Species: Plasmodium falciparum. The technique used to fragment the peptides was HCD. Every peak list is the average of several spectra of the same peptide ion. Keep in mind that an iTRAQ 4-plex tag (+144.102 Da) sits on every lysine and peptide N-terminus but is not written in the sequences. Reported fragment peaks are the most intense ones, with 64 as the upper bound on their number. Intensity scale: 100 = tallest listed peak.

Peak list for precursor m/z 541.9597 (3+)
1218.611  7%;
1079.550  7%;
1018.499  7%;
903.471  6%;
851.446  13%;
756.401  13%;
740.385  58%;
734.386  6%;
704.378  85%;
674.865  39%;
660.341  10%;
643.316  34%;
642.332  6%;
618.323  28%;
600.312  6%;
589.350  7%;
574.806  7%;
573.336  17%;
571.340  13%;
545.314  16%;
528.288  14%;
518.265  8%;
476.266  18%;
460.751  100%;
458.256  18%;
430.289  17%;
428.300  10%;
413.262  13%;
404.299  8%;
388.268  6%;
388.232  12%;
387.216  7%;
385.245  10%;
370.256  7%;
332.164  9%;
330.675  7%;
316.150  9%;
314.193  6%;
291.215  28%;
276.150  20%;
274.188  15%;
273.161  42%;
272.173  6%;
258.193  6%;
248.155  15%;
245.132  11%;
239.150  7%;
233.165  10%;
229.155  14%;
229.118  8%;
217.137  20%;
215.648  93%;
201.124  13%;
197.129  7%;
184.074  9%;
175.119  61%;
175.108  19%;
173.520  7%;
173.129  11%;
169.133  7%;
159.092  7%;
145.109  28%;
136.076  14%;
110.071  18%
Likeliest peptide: MLSLDFLDDVRR
Confidence: secure, 99%
Modifications: only the fixed ones; Calculated monoisotopic mass: 1622.8572 Da; Bond coverage: 10 of 11; Order not fixed by the main ion series: V10-R11
Peak labels: 145.109 -> whole tag | 173.129 -> internal LS-28 | 175.119 -> y1 | 201.124 -> internal LS | 215.648 -> y3^2 | 229.118 -> internal LD | 248.155 -> a1 | 273.161 -> y4^2 | 276.150 -> b1 | 314.193 -> y2-17 | 316.150 -> internal SLD | 330.675 -> y5^2 | 387.216 -> y6^2 | 413.262 -> y3-17 | 430.289 -> y3 | 458.256 -> b3-18 | 460.751 -> y7^2 | 476.266 -> b3 | 518.265 -> y8^2 | 528.288 -> y4-17 | 545.314 -> y4 | 571.340 -> b4-18 | 574.806 -> y9^2 | 589.350 -> b4 | 618.323 -> y10^2 | 642.332 -> y5-18 | 643.316 -> y5-17 | 660.341 -> y5 | 674.865 -> y11^2 | 704.378 -> b5 | 756.401 -> y6-17 | 851.446 -> b6 | 903.471 -> y7-17 | 1018.499 -> y8-17 | 1079.550 -> b8 | 1218.611 -> y10-17